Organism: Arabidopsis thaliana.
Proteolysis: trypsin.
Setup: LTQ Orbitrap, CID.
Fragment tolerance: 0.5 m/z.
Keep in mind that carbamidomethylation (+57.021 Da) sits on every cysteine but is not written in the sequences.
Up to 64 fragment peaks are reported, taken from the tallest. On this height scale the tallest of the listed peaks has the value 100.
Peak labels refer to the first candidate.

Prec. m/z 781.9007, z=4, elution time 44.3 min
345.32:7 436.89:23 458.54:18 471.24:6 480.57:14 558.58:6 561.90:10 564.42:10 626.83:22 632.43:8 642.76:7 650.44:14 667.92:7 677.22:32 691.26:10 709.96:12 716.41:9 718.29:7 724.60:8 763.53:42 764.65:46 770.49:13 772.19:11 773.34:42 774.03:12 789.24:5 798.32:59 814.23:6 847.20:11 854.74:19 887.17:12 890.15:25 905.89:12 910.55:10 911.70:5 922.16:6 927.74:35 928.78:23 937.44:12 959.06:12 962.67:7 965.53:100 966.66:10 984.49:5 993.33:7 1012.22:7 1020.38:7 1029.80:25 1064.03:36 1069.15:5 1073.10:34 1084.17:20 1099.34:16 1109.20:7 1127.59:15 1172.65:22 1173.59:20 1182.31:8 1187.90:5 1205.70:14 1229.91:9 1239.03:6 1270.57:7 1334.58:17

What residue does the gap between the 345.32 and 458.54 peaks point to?
The gap comes to 113.22. The residue that fits is leucine or isoleucine (L/I), residue mass 113.08.

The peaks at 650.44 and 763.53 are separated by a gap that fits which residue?
The gap equals 113.09 and corresponds to leucine or isoleucine (L/I), which has a residue mass of 113.08.

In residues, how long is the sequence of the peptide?
27 residues.

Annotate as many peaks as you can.
345.32,y3+ +LGR
458.54,y4+ +I
716.41,y6+ +EE
436.89,y7++ +R
480.57,y8++ +S
561.90,y9++ +Y
677.22,y11++ +TE
798.32,y13++ +EL
854.74,y14++ +L
650.44,b6+
763.53,b7+ +I
910.55,b8+ +F
1270.57,b12+
887.17,b16++
937.44,b17++ +T
962.67,y16-H2O++
1099.34,y19-H2O++
632.43,b6-H2O+
911.70,b8+ isotope

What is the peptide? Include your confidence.
LPDNPIIFASDSFLELTEYSREEILGR
Chance of being right: 99%

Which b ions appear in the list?
b6, b7, b8, b12, b16 and b17.

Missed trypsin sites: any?
It contains 1, located after R21.